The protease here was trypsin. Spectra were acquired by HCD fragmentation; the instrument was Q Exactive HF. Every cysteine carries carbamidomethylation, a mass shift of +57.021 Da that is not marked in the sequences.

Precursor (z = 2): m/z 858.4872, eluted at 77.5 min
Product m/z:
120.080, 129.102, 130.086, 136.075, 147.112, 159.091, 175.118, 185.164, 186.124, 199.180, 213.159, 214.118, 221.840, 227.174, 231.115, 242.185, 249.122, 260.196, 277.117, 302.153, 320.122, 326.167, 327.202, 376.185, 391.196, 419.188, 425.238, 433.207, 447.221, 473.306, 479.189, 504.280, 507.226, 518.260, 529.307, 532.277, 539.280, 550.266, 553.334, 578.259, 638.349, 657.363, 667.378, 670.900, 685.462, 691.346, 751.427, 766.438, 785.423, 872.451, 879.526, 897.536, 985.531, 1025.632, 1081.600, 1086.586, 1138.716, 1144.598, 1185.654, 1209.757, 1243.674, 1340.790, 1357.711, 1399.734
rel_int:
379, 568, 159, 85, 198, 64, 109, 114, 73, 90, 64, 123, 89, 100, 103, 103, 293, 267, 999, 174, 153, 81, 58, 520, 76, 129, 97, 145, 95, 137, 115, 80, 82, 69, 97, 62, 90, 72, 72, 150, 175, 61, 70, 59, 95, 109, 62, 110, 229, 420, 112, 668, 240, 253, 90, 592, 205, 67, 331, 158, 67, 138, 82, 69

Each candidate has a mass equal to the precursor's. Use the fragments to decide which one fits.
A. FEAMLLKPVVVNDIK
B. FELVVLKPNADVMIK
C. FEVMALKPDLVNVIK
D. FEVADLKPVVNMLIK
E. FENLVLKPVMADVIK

Candidate C. Series b and y, matched ions: 4 for A, 3 for B, 18 for C, 7 for D and 4 for E.

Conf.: near certain
Ions assigned: 147.112 y(1); 260.196 y(2); 473.306 y(4); 685.462 y(6); 897.536 y(8); 1025.632 y(9); 1138.716 y(10); 1209.757 y(11); 1340.790 y(12); 670.900 y(12)^2; 277.117 b(2); 376.185 b(3); 507.226 b(4); 578.259 b(5); 691.346 b(6); 1144.598 b(10); 1243.674 b(11); 1357.711 b(12); 129.102 y(1)-H2O; 130.086 y(1)-NH3; 242.185 y(2)-H2O; 879.526 y(8)-H2O; 249.122 a(2); 550.266 a(5); 185.164 int. LV-CO; 186.124 int. VN-CO; 213.159 int. LV; 214.118 int. VN; 231.115 int. VM; 302.153 int. VMA; 326.167 int. PDL; 327.202 int. LVN; 425.238 int. PDLV; 539.280 int. PDLVN; 638.349 int. PDLVNV; 120.080 immonium F